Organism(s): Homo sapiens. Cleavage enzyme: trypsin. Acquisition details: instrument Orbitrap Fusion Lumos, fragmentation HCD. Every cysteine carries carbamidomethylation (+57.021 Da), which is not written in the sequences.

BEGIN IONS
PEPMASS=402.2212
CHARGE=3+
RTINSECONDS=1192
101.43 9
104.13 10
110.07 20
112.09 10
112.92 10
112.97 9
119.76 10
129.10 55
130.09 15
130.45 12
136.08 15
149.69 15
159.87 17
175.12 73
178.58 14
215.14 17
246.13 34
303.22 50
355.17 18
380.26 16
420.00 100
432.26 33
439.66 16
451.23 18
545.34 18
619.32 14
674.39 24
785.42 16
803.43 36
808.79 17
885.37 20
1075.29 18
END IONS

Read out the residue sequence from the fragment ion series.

A precursor at m/z 402.2212 with charge 3+ means a neutral mass of 1203.642 Da.

y series, read from the C-terminus, beginning at water plus a proton (19.018):
y1 175.12: +156.10 = R
y2 303.22: +128.10 = K
y3 432.26: +129.04 = possibly E
y4 545.34: +113.08 = L/I
y5 674.39: +129.05 = E
y6 803.43: +129.04 = E
The whole peptide (MH+) lies 401.22 above the last y ion, matching a gap (residues unknown)

Together the steps give [401.22 Da]EEL[129.04 Da]KR, with each open stretch written as its mass. L stands for leucine or isoleucine, which have the same mass.

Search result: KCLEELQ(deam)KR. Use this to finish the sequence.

- KC(cam)L: calculated 401.210, observed 401.22
- Q(deam): calculated 129.043, observed 129.04
Total: 1203.628 Da calculated, 1203.642 Da from the precursor.

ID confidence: 0.99
Annotated peaks:
mz,ion
175.12,y1
303.22,y2
432.26,y3
545.34,y4
674.39,y5
803.43,y6
785.42,y6-H2O
112.09,immonium R-NH3